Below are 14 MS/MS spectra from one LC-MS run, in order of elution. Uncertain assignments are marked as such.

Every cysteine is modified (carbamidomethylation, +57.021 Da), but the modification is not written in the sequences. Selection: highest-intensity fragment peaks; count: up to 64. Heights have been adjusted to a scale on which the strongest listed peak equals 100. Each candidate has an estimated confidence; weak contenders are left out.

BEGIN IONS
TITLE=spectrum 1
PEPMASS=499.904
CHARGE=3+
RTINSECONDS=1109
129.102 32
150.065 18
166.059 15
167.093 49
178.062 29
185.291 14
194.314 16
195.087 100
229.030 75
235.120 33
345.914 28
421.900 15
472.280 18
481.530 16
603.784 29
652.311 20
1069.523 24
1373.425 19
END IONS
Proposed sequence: GHPHSVCNHPDLK
Certainty: 90%
Peak labels:
- y1-H2O, 129.10
- a2, 167.09
- b2, 195.09
- internal HP, 235.12
- y4, 472.28
- y10++, 603.78
- y11++, 652.31
- y9, 1069.52

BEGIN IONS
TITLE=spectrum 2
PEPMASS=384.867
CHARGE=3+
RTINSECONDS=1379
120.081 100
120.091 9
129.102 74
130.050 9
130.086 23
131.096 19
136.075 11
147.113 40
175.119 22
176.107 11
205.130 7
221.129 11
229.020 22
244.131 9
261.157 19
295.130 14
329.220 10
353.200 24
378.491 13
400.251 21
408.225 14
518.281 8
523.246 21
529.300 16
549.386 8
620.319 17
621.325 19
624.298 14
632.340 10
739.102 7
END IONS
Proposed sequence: KVTAETDFNK
Certainty: 99%
Peak labels:
- imm. F, 120.08
- y1-H2O, 129.10
- y1-NH3, 130.09
- y1, 147.11
- y2-NH3, 244.13
- y2, 261.16
- b3, 329.22
- b4, 400.25
- y3, 408.23
- y4, 523.25
- b5, 529.30
- y5, 624.30

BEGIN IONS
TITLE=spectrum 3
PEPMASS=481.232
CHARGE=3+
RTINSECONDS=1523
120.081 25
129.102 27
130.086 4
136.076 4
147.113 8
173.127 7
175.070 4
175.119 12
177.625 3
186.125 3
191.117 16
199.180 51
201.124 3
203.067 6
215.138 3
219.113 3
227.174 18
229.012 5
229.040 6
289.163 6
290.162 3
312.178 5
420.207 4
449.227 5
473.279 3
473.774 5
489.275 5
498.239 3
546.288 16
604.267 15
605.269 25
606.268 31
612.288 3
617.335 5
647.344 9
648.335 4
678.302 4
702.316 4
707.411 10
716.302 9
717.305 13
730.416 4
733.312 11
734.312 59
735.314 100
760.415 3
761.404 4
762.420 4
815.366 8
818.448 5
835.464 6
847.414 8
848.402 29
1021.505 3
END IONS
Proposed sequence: AFSDSSSLTPHHR
Certainty: 99%
Peak labels:
- imm. F, 120.08
- y1, 175.12
- a2, 191.12
- b2, 219.11
- y2, 312.18
- y4, 546.29
- y11++, 612.29
- y5, 647.34
- y6, 760.42
- y9, 1021.51

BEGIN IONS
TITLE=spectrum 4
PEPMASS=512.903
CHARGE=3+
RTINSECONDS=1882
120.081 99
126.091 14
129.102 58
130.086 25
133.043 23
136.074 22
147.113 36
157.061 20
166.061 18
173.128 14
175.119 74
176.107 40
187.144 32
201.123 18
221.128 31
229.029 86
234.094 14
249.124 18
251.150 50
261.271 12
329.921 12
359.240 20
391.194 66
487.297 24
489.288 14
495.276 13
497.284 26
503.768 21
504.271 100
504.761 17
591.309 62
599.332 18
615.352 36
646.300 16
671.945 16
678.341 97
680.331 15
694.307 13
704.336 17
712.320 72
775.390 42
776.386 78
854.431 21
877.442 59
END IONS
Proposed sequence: IHTTSDGM(ox)SSISER
Certainty: 99%
Peak labels:
- y1, 175.12
- b2, 251.15
- y3, 391.19
- y4, 504.27
- y5, 591.31
- y6, 678.34
- b7-H2O, 694.31
- b7, 712.32

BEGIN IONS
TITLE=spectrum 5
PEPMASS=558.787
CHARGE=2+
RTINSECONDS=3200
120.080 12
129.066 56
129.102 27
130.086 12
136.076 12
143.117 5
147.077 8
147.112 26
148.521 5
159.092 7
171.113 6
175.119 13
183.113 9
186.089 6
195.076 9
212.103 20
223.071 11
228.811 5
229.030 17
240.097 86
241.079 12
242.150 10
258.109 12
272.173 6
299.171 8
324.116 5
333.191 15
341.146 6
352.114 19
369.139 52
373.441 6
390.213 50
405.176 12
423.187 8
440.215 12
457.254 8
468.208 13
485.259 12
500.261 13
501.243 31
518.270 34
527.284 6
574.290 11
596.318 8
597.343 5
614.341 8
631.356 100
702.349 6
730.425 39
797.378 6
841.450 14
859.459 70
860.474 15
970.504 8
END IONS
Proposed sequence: EQEVLQGWK
Certainty: 99%
Peak labels:
- y1-H2O, 129.10
- y1-NH3, 130.09
- y1, 147.11
- imm. W, 159.09
- internal QG, 186.09
- b2-H2O, 240.10
- b2-NH3, 241.08
- internal LQ, 242.15
- b2, 258.11
- internal LQG, 299.17
- y2, 333.19
- b3-H2O, 369.14
- y3, 390.21
- b4-H2O, 468.21
- y8-H2O++, 485.26
- y4-H2O, 500.26
- y4-NH3, 501.24
- y4, 518.27
- y5, 631.36
- y6, 730.43
- y7-H2O, 841.45
- y7, 859.46
- y8-NH3, 970.50

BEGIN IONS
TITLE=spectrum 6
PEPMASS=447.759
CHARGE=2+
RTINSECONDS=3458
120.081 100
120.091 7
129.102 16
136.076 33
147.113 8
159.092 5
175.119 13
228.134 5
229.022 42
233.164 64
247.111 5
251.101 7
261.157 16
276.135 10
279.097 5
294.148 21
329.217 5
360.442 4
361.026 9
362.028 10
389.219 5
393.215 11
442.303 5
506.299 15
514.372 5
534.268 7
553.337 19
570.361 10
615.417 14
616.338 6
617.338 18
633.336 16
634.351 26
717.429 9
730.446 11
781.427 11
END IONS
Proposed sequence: LFQLVM(ox)K
Certainty: 99%
Peak labels:
- imm. F, 120.08
- y1-H2O, 129.10
- y1, 147.11
- a2, 233.16
- internal VM(ox), 247.11
- b2, 261.16
- y2-H2O, 276.14
- y2, 294.15
- y3-CH4SO, 329.22
- b3, 389.22
- y3, 393.22
- y4-CH4SO, 442.30
- y4, 506.30
- y5-CH4SO, 570.36
- y5-NH3, 617.34
- y5, 634.35
- y6-CH4SO, 717.43
- y6, 781.43

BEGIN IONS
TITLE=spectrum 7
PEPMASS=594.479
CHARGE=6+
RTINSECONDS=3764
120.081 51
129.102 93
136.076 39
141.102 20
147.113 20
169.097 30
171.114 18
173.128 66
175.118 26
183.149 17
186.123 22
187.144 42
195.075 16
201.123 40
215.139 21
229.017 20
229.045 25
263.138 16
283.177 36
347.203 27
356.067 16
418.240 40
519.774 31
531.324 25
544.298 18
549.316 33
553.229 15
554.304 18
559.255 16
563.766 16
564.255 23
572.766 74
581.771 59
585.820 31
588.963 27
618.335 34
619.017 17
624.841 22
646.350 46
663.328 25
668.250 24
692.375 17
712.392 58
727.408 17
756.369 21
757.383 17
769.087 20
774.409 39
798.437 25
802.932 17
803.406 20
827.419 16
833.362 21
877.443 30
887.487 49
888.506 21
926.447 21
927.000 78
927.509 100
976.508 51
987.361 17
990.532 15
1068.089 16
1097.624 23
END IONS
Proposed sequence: QESFTKEPASGPPAPGKPPHISSHPLLQDLAATR
Certainty: 90%
Peak labels:
- imm. F, 120.08
- y1, 175.12
- internal PGK, 283.18
- y3, 347.20
- y4, 418.24
- y5, 531.32
- y10++, 549.32
- b11-H2O++, 572.77
- b11++, 581.77
- y17+++, 618.34
- y6, 646.35
- y20+++, 712.39
- y7-NH3, 757.38
- y7, 774.41
- b7-NH3, 833.36
- y8, 887.49
- y17++, 927.00
- y17++ 13C, 927.51
- y29+++, 990.53
- y20++, 1068.09
- y10, 1097.62

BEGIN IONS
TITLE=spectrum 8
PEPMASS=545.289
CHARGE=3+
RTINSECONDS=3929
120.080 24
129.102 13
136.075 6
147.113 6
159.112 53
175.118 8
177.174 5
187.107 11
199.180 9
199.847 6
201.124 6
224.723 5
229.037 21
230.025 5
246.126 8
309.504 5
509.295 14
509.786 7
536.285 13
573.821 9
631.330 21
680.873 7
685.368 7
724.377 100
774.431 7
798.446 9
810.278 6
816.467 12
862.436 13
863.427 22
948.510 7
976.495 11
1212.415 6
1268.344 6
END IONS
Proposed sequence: SVSVDESRPELIFR
Certainty: 90%
Peak labels:
- imm. F, 120.08
- a2, 159.11
- y1, 175.12
- b2, 187.11
- y8++, 509.30
- y9++, 573.82
- y10++, 631.33
- y11++, 680.87
- y12++, 724.38

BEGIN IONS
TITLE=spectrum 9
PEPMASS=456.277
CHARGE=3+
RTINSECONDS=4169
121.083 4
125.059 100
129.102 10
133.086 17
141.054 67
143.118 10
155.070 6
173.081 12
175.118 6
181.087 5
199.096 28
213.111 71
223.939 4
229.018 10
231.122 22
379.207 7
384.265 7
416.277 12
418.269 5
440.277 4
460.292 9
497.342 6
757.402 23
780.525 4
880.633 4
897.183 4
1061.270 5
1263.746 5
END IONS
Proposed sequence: KAALLIQKYYR
Certainty: 90%
Peak labels:
- y1, 175.12
- y5++, 379.21
- b4, 384.27
- b5, 497.34
- y5, 757.40

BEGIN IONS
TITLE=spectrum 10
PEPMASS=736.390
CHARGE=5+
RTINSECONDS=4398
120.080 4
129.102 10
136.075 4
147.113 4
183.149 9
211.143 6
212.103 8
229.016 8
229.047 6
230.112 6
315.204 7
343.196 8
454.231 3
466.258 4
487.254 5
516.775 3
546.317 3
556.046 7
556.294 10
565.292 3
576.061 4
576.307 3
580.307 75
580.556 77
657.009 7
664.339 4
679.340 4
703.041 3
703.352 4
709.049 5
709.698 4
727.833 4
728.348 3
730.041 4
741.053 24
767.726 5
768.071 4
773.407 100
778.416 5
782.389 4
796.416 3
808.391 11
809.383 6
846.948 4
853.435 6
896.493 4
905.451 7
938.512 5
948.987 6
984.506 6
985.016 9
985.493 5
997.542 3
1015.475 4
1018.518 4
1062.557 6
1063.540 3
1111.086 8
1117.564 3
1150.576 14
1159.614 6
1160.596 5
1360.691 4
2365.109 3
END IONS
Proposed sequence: ASALPVEQGPAEPIPPGVASGGLRPDALGPTTAHHGPR
Certainty: 90%
Peak labels:
- b3-H2O, 212.10
- b3, 230.11
- b4, 343.20
- internal PVEQ, 454.23
- y4, 466.26
- y9++, 487.25
- y23+++, 741.05
- y24+++, 773.41
- b8-H2O, 778.42
- b8, 796.42
- b9, 853.44
- y19++, 948.99
- y20++, 984.51
- y20++ 13C, 985.02
- y22++, 1062.56
- y23++, 1111.09
- b12, 1150.58
- y24++, 1159.61
- b14, 1360.69

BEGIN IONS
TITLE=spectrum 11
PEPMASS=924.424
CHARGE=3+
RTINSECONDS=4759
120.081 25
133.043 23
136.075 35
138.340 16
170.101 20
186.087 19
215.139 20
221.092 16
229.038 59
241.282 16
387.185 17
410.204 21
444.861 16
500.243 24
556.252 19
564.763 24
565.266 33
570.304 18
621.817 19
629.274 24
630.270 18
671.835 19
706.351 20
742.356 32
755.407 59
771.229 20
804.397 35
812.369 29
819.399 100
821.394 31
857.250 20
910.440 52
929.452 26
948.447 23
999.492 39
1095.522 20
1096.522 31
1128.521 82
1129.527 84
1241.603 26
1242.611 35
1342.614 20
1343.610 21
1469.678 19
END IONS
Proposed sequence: AYHEQLSVAEITSSCFEPNSQM(ox)VK
Certainty: 90%
Peak labels:
- imm. F, 120.08
- imm. C(cam), 133.04
- imm. Y, 136.08
- internal IT, 215.14
- internal SVAE, 387.19
- y7++, 410.20
- b9++, 500.24
- b10-NH3++, 556.25
- b10++, 564.76
- b10++ 13C, 565.27
- b5, 629.27
- b12++, 671.84
- b13-H2O++, 706.35
- b6, 742.36
- y7-CH4SO, 755.41
- b7-NH3, 812.37
- y7, 819.40
- b8-H2O, 910.44
- y8, 948.45
- b9, 999.49
- y9, 1095.52
- b10, 1128.52
- b10 13C, 1129.53
- b11, 1241.60
- b11 13C, 1242.61

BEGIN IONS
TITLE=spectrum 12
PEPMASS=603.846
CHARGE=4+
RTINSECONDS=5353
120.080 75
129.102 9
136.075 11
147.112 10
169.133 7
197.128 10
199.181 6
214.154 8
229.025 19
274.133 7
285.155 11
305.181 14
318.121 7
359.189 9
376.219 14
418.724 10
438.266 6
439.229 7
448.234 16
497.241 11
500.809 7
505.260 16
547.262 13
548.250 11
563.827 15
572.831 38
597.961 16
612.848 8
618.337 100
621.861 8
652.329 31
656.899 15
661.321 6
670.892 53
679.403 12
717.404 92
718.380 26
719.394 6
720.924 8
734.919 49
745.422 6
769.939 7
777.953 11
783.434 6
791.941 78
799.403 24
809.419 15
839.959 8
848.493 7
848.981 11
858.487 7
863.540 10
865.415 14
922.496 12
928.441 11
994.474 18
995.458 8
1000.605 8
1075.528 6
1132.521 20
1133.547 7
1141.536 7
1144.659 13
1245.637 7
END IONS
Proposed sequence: LGNVRPLLHGSPVQNIVGILCR
Certainty: 90%
Peak labels:
- internal PV-CO, 169.13
- internal PV, 197.13
- b3, 285.16
- y2-NH3, 318.12
- internal PVQN, 439.23
- y3, 448.23
- b9++, 500.81
- b11-H2O++, 563.83
- b11++, 572.83
- b12-NH3++, 612.85
- y5, 618.34
- b13++, 670.89
- y6, 717.40
- b14++, 734.92
- b15-NH3++, 783.43
- b15++, 791.94
- b16-NH3++, 839.96
- b16++, 848.49
- b8, 863.54
- b9, 1000.61
- b11, 1144.66
Probably co-isolated: QLADHLGFEFFEASAK/3 at m/z 603.96, with y1 147.11, y3 305.18, y4 376.22, y5 505.26, y6 652.33, y8 928.44, y10 1132.52

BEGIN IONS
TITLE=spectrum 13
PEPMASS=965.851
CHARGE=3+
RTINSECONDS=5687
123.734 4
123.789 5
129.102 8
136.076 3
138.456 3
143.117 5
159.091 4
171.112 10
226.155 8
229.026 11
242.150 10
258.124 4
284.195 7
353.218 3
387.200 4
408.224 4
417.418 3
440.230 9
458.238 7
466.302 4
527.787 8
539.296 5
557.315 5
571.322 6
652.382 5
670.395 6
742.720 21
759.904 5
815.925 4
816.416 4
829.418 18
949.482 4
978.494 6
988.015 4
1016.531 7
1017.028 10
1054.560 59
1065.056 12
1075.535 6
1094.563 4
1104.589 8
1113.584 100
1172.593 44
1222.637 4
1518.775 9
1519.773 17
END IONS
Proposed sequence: LSLWAVPPGPPLSGGLSPDPKPGGAPTSSR
Certainty: 60%
Close rivals: something else, 40%
Peak labels:
- internal AV-CO, 143.12
- imm. W, 159.09
- internal AV, 171.11
- internal PK, 226.16
- internal WA, 258.12
- internal SLWA, 458.24
- y11++, 527.79
- b5, 571.32
- b6-H2O, 652.38
- b6, 670.40
- y9, 829.42
- y21++, 988.02
- y22++, 1016.53
- y22++ 13C, 1017.03
- y11, 1054.56
- y23++, 1065.06
- y24-H2O++, 1104.59
- y24++, 1113.58

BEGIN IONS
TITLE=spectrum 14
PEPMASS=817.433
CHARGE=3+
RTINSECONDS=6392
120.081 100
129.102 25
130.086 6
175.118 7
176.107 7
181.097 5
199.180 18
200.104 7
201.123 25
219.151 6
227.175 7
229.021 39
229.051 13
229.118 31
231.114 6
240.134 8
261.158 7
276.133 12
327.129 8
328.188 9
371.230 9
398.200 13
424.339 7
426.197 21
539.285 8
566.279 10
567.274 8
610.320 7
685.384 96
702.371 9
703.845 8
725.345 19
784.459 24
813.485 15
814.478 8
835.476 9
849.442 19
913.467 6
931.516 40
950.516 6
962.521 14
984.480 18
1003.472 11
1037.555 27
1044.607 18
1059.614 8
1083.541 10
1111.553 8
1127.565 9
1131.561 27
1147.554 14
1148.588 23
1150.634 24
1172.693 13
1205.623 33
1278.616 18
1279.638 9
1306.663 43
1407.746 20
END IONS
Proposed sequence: KMPPSASAVDFFQLFVPDNVLK
Certainty: 90%
Peak labels:
- imm. F, 120.08
- y1-H2O, 129.10
- y1-NH3, 130.09
- internal PDN, 327.13
- internal VPDN, 426.20
- internal PDNVL, 539.29
- b11++, 566.28
- y6, 685.38
- b13++, 703.85
- y7, 784.46
- y8, 931.52
- b10, 984.48
- y9, 1044.61
- b11, 1131.56
- b12, 1278.62

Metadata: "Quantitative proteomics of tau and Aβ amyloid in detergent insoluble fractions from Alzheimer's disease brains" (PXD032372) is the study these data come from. Sample origin: Homo sapiens. 1% sarkosyl extraction of frontal cortex, 100,000g pellet, trypsin or Lys-N digestion, stable isotope labelled standards, label-free LC-MS/MS on Orbitrap. Sample conditions: material: frontal cortex; clinical group: Alzheimer's disease. Cleavage enzyme: trypsin. The spectra come from Orbitrap Eclipse, and fragmentation was by HCD.